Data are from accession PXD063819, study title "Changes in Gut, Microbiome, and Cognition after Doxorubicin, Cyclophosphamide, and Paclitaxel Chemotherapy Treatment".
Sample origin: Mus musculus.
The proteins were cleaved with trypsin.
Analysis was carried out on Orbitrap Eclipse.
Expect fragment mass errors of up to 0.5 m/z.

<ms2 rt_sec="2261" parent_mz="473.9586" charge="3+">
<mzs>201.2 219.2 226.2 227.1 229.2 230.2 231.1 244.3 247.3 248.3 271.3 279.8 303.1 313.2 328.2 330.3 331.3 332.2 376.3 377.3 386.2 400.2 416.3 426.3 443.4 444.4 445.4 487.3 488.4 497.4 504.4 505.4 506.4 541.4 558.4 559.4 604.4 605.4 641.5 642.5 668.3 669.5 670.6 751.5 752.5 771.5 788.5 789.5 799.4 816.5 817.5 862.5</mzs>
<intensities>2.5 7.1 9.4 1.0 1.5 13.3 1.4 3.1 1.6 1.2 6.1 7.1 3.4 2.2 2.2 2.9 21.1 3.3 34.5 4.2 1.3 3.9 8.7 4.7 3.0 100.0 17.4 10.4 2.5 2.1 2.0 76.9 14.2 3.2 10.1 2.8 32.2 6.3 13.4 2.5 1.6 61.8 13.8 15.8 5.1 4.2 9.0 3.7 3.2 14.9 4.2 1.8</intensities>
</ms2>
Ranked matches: {"(tmt)-TLPQFVEK(tmt)": "high, 99%"}
Formula: C61[13C]8H112N12[15N]2O17 | Calculated monoisotopic mass: 1418.8539 Da | Mass error: +0.1 ppm | Share of listed intensity explained: 81% | Cleavages seen: 7 of 7 | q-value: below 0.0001 | Organism: Mus musculus | Order not shown by the fragments: none
Fragment ions:
ion	m/z
y(1)	376.3
y(2)	505.4
y(3)	604.4
y(4)	751.5
b(1)	331.3
b(2)	444.4
b(3)	541.4
b(4)	669.5
b(5)	816.5
y(2)-H2O	487.3
b(2)-H2O	426.3
a(2)	416.3
a(4)	641.5
a(5)	788.5
y(1) M+1	377.3
b(2) M+1	445.4
y(2) M+1	506.4
y(3) M+1	605.4
b(4) M+1	670.6
y(4) M+1	752.5
b(5) M+1	817.5